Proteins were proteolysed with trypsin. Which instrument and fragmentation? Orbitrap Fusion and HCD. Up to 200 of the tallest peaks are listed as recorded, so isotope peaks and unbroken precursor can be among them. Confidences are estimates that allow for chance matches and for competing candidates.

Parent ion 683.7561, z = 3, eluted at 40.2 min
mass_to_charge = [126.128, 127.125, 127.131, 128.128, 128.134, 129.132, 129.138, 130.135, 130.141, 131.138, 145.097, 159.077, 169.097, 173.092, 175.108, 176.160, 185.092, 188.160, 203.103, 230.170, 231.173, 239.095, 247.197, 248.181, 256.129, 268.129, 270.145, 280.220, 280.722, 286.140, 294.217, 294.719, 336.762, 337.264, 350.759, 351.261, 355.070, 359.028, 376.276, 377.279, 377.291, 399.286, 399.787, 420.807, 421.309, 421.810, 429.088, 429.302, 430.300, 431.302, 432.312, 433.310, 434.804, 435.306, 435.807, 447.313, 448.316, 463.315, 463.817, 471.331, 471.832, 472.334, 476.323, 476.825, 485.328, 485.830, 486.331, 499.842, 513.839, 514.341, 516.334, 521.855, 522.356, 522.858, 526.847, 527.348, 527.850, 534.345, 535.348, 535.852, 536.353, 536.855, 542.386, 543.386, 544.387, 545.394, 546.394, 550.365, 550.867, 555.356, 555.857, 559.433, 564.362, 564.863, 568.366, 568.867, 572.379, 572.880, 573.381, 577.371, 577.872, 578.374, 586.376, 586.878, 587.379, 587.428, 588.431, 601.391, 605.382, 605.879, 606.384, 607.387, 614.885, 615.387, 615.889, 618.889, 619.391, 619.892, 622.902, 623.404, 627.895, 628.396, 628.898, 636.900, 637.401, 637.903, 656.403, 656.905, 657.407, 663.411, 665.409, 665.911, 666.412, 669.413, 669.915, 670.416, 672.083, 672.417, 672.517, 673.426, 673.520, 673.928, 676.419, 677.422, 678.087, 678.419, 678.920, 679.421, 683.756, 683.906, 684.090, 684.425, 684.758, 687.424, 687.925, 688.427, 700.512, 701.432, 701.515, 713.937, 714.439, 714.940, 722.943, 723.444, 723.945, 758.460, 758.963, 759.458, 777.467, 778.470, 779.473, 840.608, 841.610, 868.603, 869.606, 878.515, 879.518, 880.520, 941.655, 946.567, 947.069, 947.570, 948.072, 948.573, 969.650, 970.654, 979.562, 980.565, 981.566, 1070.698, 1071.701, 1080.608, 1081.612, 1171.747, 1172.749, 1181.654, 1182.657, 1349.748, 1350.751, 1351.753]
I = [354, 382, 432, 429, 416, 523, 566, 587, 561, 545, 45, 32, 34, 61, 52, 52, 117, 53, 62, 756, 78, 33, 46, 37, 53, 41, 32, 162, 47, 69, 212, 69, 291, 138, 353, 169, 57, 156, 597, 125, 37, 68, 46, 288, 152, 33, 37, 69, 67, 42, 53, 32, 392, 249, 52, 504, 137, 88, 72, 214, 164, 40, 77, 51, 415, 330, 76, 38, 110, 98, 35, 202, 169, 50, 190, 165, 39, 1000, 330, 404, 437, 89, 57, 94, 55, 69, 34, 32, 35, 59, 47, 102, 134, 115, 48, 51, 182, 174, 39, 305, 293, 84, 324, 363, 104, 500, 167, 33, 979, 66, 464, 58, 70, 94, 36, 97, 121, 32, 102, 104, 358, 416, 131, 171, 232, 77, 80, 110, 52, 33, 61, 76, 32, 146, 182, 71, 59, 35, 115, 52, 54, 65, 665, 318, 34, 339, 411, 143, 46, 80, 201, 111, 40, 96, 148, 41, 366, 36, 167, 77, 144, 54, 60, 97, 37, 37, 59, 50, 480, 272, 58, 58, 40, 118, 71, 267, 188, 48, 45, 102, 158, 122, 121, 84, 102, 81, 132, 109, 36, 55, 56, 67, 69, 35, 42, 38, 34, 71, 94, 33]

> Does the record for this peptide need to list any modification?
Yes. Modification list: a TMT 6/10/11-plex tag on the N-terminus, a TMT 6/10/11-plex tag on K1 and a TMT 6/10/11-plex tag on K14.

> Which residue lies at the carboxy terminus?
K, that is, lysine.

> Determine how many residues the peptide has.
Residues: 14.

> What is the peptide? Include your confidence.
[TMT6plex]-K[TMT6plex]LPATTTTTAASAK[TMT6plex] (99%)

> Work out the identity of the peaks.
376.28 y1
447.31 y2
534.35 y3
605.38 y4
676.42 y5
777.47 y6
878.52 y7
979.56 y8
1080.61 y9
1181.65 y10
1349.75 y12
587.43 b1
294.22 b1++
700.51 b2
350.76 b2++
399.29 b3++
868.60 b4
434.80 b4++
969.65 b5
485.33 b5++
1070.70 b6
535.85 b6++
1171.75 b7
586.38 b7++
636.90 b8++
687.42 b9++
722.94 b10++
758.46 b11++
429.30 y2-H2O
516.33 y3-H2O
476.32 b5-H2O++
526.85 b6-H2O++
577.37 b7-H2O++
627.90 b8-H2O++
678.42 b9-H2O++
713.94 b10-H2O++
559.43 a1
672.52 a2
840.61 a4
941.66 a5
678.09 precursor-NH3+++
683.76 precursor+++
145.10 internal AT-CO
159.08 internal AS
169.10 internal PA
173.09 internal AT
175.11 internal TT-CO
185.09 internal TT-H2O
203.10 internal TT
270.15 internal PAT
230.17 intact tag
126.13 reporter ion
127.13 reporter ion
127.13 reporter ion
128.13 reporter ion
128.13 reporter ion
129.13 reporter ion
129.14 reporter ion
130.14 reporter ion
130.14 reporter ion
131.14 reporter ion
231.17 intact tag M+1
294.72 b1++ M+1
351.26 b2++ M+1
377.28 y1 M+1
399.79 b3++ M+1
435.31 b4++ M+1
435.81 b4++ M+2
448.32 y2 M+1
476.83 b5-H2O++ M+1
485.83 b5++ M+1
486.33 b5++ M+2
527.35 b6-H2O++ M+1
527.85 b6-H2O++ M+2
535.35 y3 M+1
536.35 b6++ M+1
536.86 b6++ M+2
577.87 b7-H2O++ M+1
578.37 b7-H2O++ M+2
586.88 b7++ M+1
587.38 b7++ M+2
588.43 b1 M+1
606.38 y4 M+1
607.39 y4 M+2
628.40 b8-H2O++ M+1
628.90 b8-H2O++ M+2
637.40 b8++ M+1
637.90 b8++ M+2
673.52 a2 M+1
677.42 y5 M+1
678.92 b9-H2O++ M+1
679.42 b9-H2O++ M+2
687.93 b9++ M+1
688.43 b9++ M+2
701.52 b2 M+1
723.44 b10++ M+1
723.95 b10++ M+2
758.96 b11++ M+1
759.46 b11++ M+2
778.47 y6 M+1
779.47 y6 M+2
841.61 a4 M+1
869.61 b4 M+1
879.52 y7 M+1
880.52 y7 M+2
970.65 b5 M+1
980.57 y8 M+1
981.57 y8 M+2
1071.70 b6 M+1
1081.61 y9 M+1
1172.75 b7 M+1
1182.66 y10 M+1
1350.75 y12 M+1
1351.75 y12 M+2

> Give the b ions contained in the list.
b1, b2, b3, b4, b5, b6, b7, b8, b9, b10 and b11.

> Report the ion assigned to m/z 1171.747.
m/z 1171.747, ion b7, the first 7 residues (KLPATTT), charge 1+.

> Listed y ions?
y1, y2, y3, y4, y5, y6, y7, y8, y9, y10 and y12.